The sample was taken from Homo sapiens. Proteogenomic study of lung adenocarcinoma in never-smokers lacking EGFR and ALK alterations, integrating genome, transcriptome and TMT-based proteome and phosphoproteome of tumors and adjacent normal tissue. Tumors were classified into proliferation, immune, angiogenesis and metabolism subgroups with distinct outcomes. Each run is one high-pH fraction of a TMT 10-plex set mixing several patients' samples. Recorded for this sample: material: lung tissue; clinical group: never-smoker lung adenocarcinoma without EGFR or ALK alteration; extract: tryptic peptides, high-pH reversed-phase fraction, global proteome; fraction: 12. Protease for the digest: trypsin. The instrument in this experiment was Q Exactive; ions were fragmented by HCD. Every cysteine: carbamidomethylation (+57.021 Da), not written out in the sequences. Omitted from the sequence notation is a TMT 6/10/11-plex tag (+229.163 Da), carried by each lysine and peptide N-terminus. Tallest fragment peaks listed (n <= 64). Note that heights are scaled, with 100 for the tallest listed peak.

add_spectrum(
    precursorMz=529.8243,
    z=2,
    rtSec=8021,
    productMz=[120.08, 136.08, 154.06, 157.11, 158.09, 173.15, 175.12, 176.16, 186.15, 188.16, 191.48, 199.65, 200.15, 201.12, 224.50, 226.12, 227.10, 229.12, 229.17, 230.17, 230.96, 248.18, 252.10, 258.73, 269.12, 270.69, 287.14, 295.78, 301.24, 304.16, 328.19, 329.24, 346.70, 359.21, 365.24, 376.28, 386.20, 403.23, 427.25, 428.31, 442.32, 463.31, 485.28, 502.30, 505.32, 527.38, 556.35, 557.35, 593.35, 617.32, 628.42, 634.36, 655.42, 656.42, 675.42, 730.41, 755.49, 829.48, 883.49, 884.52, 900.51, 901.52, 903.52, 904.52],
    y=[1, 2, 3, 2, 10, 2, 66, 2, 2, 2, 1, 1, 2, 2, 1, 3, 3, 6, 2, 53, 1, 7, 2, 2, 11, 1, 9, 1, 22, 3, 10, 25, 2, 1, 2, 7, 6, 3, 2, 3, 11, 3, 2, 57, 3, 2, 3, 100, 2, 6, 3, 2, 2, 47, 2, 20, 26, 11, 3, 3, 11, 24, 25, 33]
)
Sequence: VLDVVER
Confidence in the match: very strong
Mods: only the fixed ones; Molecular formula: C44[13C]4H84N11[15N]O14; Intensity explained: 72%; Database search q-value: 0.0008; Stretches of unproven order: none
Annotation: 557.35 is b3+; 175.12 is y1+; 502.30 is y4+; 230.17 is whole tag; 656.42 is b4+; 755.49 is b5+; 329.24 is b1+; 301.24 is a1+; 730.41 is y6+; 442.32 is b2+; 328.19 is internal-LDV; 158.09 is y1-NH3+; 287.14 is y2-NH3+; 386.20 is y3-NH3+; 617.32 is y5+; 229.12 is internal-LD; 884.52 is b6+; 403.23 is y3+; 304.16 is y2+; 628.42 is a4+; 157.11 is y1-H2O+; 201.12 is internal-LD-CO; 427.25 is internal-LDVV